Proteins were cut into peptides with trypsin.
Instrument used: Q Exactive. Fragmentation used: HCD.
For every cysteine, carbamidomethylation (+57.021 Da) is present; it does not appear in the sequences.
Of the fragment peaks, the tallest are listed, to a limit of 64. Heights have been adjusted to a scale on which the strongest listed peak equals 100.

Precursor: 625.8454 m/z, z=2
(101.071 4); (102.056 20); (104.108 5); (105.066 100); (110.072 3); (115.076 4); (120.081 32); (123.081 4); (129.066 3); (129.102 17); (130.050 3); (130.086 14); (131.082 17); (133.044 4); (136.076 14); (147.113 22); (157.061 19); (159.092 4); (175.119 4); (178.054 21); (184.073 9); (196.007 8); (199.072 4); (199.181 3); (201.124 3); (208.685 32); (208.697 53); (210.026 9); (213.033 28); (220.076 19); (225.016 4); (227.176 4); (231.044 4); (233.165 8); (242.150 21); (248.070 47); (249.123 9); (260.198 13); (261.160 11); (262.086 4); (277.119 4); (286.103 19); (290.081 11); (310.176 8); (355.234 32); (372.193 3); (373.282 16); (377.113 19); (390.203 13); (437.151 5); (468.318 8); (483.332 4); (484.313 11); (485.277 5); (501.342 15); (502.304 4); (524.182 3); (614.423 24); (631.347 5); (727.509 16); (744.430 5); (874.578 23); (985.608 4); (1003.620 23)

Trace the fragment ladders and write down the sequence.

Since the precursor at m/z 625.8454 has charge 2+, its neutral mass is 1249.676 Da.

y series, reading in from the C-terminus, initial value water plus a proton (19.018):
y1 147.113: +128.095 = K
y2 260.198: +113.085 = L/I
y3 373.282: +113.084 = L/I
y4 501.342: +128.060 = Q
y5 614.423: +113.081 = L/I
y6 727.509: +113.086 = L/I
y7 874.578: +147.069 = F
y8 1003.620: +129.042 = E
Step from the last y ion to MH+: 247.06 = a gap (could be C(+57.02) + S, in either order)

We read the b series from the N-terminus, starting from a proton (1.007):
b2 248.070: +247.063 = a gap (could be C(+57.02) + S, in either order)
b3 377.113: +129.043 = E
b4 524.182: +147.069 = F

Result: <247.063>EFLLQLLK, incomplete where a mass is shown. Leu and Ile weigh the same, so both are written L.

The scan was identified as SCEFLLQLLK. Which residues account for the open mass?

The gap of 247.063 is SC[Carbamidomethyl], calculated 247.063.
The whole peptide comes to 1249.674 Da, against 1249.676 measured.

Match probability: 0.99
Labelled peaks: [(101.071, "Q immonium"), (102.056, "E immonium"), (120.081, "F immonium"), (129.102, "y(1)-H2O"), (130.086, "y(1)-NH3"), (133.044, "C(cam) immonium"), (147.113, "y(1)"), (220.076, "a(2)"), (248.070, "b(2)"), (260.198, "y(2)"), (355.234, "internal LLQ"), (372.193, "internal EFL-H2O"), (373.282, "y(3)"), (377.113, "b(3)"), (390.203, "internal EFL"), (437.151, "internal CEF"), (468.318, "internal LLQL"), (483.332, "y(4)-H2O"), (484.313, "y(4)-NH3"), (501.342, "y(4)"), (502.304, "internal FLLQ"), (524.182, "b(4)"), (614.423, "y(5)"), (727.509, "y(6)"), (874.578, "y(7)"), (985.608, "y(8)-H2O"), (1003.620, "y(8)")]